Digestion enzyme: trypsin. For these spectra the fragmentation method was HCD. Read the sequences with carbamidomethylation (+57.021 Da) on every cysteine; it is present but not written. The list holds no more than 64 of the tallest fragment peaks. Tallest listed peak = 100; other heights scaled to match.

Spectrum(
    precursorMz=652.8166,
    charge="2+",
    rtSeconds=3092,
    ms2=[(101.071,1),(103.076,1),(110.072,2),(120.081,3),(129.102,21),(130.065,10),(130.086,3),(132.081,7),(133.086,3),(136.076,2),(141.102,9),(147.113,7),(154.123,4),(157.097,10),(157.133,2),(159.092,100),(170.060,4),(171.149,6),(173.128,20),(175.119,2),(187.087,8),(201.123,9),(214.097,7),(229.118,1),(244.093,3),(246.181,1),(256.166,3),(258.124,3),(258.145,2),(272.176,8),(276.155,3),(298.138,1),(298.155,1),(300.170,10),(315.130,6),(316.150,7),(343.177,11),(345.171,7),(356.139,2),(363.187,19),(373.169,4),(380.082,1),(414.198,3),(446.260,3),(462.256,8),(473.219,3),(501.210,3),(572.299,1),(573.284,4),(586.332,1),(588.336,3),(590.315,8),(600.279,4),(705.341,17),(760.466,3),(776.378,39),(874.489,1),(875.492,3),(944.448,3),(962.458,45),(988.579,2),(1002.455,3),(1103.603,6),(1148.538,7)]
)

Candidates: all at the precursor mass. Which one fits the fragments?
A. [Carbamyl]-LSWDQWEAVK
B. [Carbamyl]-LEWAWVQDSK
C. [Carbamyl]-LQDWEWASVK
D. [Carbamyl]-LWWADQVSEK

Final answer: D, [Carbamyl]-LWWADQVSEK. How many b and y ions match? 5 for A, 3 for B, 4 for C and 11 for D.

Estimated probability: 85%
Fragment assignments:
101.071 imm. Q
129.102 a1+
130.086 y1-NH3+
147.113 y1+
157.097 b1+
159.092 imm. W
244.093 DQ internal
258.124 WA internal
258.145 y2-H2O+
276.155 y2+
298.138 VSE-H2O internal
315.130 ADQ internal
316.150 VSE internal
343.177 b2+
363.187 y3+
414.198 ADQV internal
462.256 y4+
473.219 y8-NH3++
501.210 WADQ internal
572.299 y5-H2O+
573.284 y5-NH3+
590.315 y5+
705.341 y6+
776.378 y7+
944.448 y8-H2O+
962.458 y8+
1148.538 y9+